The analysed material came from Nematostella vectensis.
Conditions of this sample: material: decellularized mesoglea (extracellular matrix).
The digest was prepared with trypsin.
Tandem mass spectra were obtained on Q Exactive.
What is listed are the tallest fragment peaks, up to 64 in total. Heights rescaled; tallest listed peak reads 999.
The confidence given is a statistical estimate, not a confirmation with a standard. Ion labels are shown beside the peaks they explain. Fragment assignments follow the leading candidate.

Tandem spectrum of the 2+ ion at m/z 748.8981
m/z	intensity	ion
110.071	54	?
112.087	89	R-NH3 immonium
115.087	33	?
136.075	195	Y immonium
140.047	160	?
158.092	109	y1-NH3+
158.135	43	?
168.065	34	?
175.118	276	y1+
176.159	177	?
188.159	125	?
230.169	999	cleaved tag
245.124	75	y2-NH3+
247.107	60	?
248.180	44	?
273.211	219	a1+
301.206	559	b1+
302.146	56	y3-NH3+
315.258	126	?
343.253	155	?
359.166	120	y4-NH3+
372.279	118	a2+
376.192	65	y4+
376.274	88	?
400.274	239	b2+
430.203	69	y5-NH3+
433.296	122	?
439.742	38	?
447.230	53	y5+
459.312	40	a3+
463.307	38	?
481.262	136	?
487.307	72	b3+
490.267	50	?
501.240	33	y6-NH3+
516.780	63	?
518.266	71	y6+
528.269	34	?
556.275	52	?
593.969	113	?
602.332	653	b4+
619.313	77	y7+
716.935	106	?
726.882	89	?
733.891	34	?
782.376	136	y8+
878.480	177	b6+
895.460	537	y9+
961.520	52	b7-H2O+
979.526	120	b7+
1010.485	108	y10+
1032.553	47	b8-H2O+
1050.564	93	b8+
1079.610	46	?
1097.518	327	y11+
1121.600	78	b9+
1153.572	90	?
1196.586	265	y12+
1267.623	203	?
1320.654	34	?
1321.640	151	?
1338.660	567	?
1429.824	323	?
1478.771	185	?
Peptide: [+229.1629]-AVSDIYTAAGGSR
Match confidence: very high, 99%
Molecular formula: C61[13C]4H106N17[15N]O22
Calculated mass: 1495.7834 Da
Explained intensity: 63%
Bond coverage: 10 of 12
Source protein: Uncharacterized protein (NEMVEDRAFT_v1g207976, A7S7G8)
Residues: 461-473
Species: Nematostella vectensis
Measured neutral mass: 1495.782 Da